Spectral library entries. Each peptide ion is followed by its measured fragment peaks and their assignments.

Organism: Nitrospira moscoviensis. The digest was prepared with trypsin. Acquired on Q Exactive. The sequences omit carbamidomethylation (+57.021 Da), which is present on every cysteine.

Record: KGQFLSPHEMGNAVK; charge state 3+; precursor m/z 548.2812
120.080 / 45 (F immonium)
129.102 / 100 (y1-H2O)
130.086 / 51 (y1-NH3)
135.870 / 9
147.043 / 8
147.112 / 73 (y1)
159.112 / 45 (y3²⁺)
175.118 / 16
186.086 / 38 (internal GQ)
187.107 / 21
198.996 / 9
209.049 / 12
213.641 / 10
219.149 / 10
235.118 / 15 (internal PH)
243.108 / 10 (internal GNA)
246.181 / 15 (y2)
333.155 / 29 (internal GQF)
335.172 / 14
354.711 / 10
381.212 / 11
434.244 / 12
470.349 / 11
491.741 / 21 (y9²⁺)
512.761 / 25 (b9²⁺)
539.243 / 14
574.339 / 11 (b5)
606.797 / 20 (b11²⁺)
643.368 / 10 (b6-H2O)
649.823 / 14
659.396 / 12
661.374 / 15 (b6)
663.818 / 31 (b12²⁺)
699.336 / 11 (b13²⁺)
748.366 / 28 (y7)
749.359 / 17 (y14-NH3²⁺)
907.542 / 20
920.422 / 15
982.472 / 23 (y9)
1091.496 / 10
Confidence: very high, 99%

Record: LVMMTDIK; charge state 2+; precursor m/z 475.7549
70.066 / 16
72.081 / 38 (V immonium)
84.045 / 4
84.081 / 19 (K-NH3 immonium)
86.097 / 100 (L/I immonium)
86.482 / 2
87.044 / 6
91.058 / 6
92.911 / 3
99.044 / 20
100.112 / 8
101.071 / 3
102.055 / 4
104.053 / 14 (M immonium)
110.071 / 10
117.587 / 3
120.081 / 8
129.102 / 19 (y1-H2O)
130.065 / 17
130.086 / 8 (y1-NH3)
132.080 / 3
133.085 / 3
136.075 / 6
147.112 / 23 (y1)
149.045 / 4
153.591 / 2
159.091 / 3
167.054 / 21
169.060 / 3
170.059 / 10
173.128 / 3
175.118 / 4
185.164 / 56 (a2)
187.088 / 3
193.096 / 3
213.159 / 15 (b2)
217.134 / 6
221.083 / 5
221.617 / 3
223.062 / 3
225.042 / 24
235.093 / 4 (internal MM-CO)
239.094 / 36
242.149 / 8
242.184 / 2 (y2-H2O)
245.129 / 2
260.196 / 20 (y2)
263.088 / 8 (internal MM)
295.103 / 10
299.060 / 19
300.100 / 4
313.111 / 6
327.691 / 2
336.195 / 4
348.121 / 5 (internal MTD)
369.120 / 9
375.224 / 3 (y3)
391.233 / 9
409.725 / 2
429.765 / 7
479.160 / 7 (internal MMTD)
607.304 / 5 (y5)
738.349 / 11 (y6)
850.365 / 3
Confidence: very high, 99%

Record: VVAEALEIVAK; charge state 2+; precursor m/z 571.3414
84.045 / 8 (E-H2O immonium)
84.081 / 15 (K-NH3 immonium)
86.096 / 57 (L/I immonium)
87.055 / 4
96.946 / 3
101.071 / 7
102.055 / 9 (E immonium)
104.053 / 10
110.071 / 8
112.087 / 3
120.080 / 14
129.065 / 3
129.102 / 24 (y1-H2O)
130.064 / 7
130.086 / 6 (y1-NH3)
136.075 / 12
143.117 / 5 (internal VA-CO)
147.112 / 17 (y1)
157.133 / 3 (internal AL-CO)
171.112 / 7 (internal VA)
171.148 / 100 (a2)
173.091 / 9 (internal AE-CO)
173.127 / 4
175.118 / 12
183.148 / 6
185.128 / 5 (internal AL)
197.127 / 4
199.106 / 4
199.143 / 40 (b2)
199.179 / 3
201.085 / 10 (internal AE)
201.122 / 4 (y2-NH3)
211.143 / 8
215.137 / 5 (internal LE-CO)
218.148 / 8 (y2)
223.106 / 6
226.117 / 4
229.117 / 4
243.133 / 7 (internal LE)
262.139 / 7
270.179 / 7 (b3)
272.122 / 13 (internal AEA)
274.117 / 4
312.156 / 3
314.168 / 7 (internal EAL)
317.217 / 13 (y3)
356.216 / 5 (internal LEI)
385.203 / 3 (internal AEAL)
427.253 / 6 (internal ALEI)
430.299 / 8 (y4)
443.207 / 3 (internal EALE)
458.258 / 8
514.249 / 13
559.340 / 5 (y5)
613.319 / 5
627.330 / 5
672.422 / 4 (y6)
726.397 / 3
743.452 / 8 (y7)
872.496 / 5 (y8)
941.448 / 4
942.433 / 6
943.545 / 16 (y9)
944.529 / 6
Confidence: very high, 99%

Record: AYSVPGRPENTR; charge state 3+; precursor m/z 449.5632
102.055 / 2 (E immonium)
110.071 / 4
112.075 / 5
112.087 / 5 (R-NH3 immonium)
113.071 / 3
115.086 / 3
120.081 / 3
129.102 / 26
136.075 / 100 (Y immonium)
141.101 / 4
147.112 / 4
155.081 / 3 (internal PG)
158.092 / 2 (y1-NH3)
159.112 / 29 (internal SV-CO)
169.097 / 2 (internal SV-H2O)
175.118 / 18 (y1)
187.107 / 4 (internal SV)
200.139 / 3
207.112 / 67 (a2)
233.091 / 3 (internal YS-H2O)
235.106 / 15 (b2)
237.133 / 3
243.112 / 2
251.102 / 2 (internal YS)
266.160 / 2
269.160 / 3
271.106 / 3
294.153 / 5
304.128 / 14 (b3-H2O)
309.496 / 5
311.181 / 7 (internal PGR)
322.138 / 5 (b3)
375.200 / 4
390.207 / 5 (y3)
415.215 / 3 (y7²⁺)
433.253 / 3
433.724 / 5
436.195 / 3
446.223 / 2
451.266 / 4
455.229 / 25 (y8-NH3²⁺)
463.742 / 90 (y8²⁺)
482.238 / 2
497.280 / 2
513.276 / 9 (y9²⁺)
534.777 / 2
535.269 / 2
537.275 / 2 (internal PGRPE)
547.786 / 2 (y10-H2O²⁺)
556.791 / 82 (y10²⁺)
561.785 / 4
616.303 / 18 (y5)
629.318 / 3 (y11-H2O²⁺)
638.324 / 5 (y11²⁺)
651.314 / 2 (internal PGRPEN)
724.364 / 2
769.383 / 3
770.375 / 3
812.396 / 6 (y7-NH3)
835.358 / 3
866.434 / 3
909.448 / 11 (y8-NH3)
926.472 / 2 (y8)
956.471 / 2
Confidence: very high, 99%